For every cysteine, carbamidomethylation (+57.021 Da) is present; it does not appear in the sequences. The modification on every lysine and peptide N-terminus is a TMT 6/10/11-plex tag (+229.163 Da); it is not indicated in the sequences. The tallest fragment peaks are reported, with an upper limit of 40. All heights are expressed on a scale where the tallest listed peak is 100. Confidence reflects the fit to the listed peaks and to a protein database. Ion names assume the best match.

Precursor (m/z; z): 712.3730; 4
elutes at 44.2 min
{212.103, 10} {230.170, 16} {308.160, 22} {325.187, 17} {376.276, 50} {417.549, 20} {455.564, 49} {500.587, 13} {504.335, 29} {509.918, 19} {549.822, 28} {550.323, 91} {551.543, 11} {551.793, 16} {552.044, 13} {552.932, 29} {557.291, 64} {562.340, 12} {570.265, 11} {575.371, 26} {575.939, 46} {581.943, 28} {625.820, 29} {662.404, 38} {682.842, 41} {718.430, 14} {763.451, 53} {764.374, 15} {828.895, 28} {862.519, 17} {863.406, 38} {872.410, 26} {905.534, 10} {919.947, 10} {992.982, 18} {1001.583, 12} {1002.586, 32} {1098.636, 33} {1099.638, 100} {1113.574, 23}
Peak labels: 376.276 y1 +K; 504.335 y2 +Q; 575.371 y3 +A; 662.404 y4 +S; 763.451 y5 +T; 862.519 y6 +V; 1113.574 b8; 557.291 b8^2+; 625.820 b9^2+ +H; 417.549 b9^3+; 682.842 b10^2+ +N; 455.564 b10^3+; 764.374 b11^2+ +Y; 509.918 b11^3+; 828.895 b12^2+ +E; 552.932 b12^3+; 872.410 b13^2+ +S; 581.943 b13^3+; 992.982 b15^2+ +IQ; 863.406 b13-H2O^2+; 919.947 b14-H2O^2+; 230.170 intact tag
Proposed sequence: RAPEEVSDHNYESIQVTSAQK [0.99]
Modified residues: only the fixed ones
Elemental formula: C116[13C]8H198N32[15N]2O42
Monoisotopic mass: 2845.4612 Da
Precursor error: +0.6 ppm
Matched intensity: 57%
Bond coverage: 12 of 20
Protein: Delta(3,5)-Delta(2,4)-dienoyl-CoA isomerase, mitochondrial (Ech1, O35459)
Position in protein: 44-64

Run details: Taxon: Mus musculus. Sample conditions: run type: fraction series; material: liver; genotype: Hlcs floxed; time: 24 h fasted; tmt mix: eGFP-injected control and iCre-injected Hlcs liver knockout; fraction: 19. Digestion was done with trypsin. Note that the data were acquired on Orbitrap Fusion Lumos with HCD fragmentation.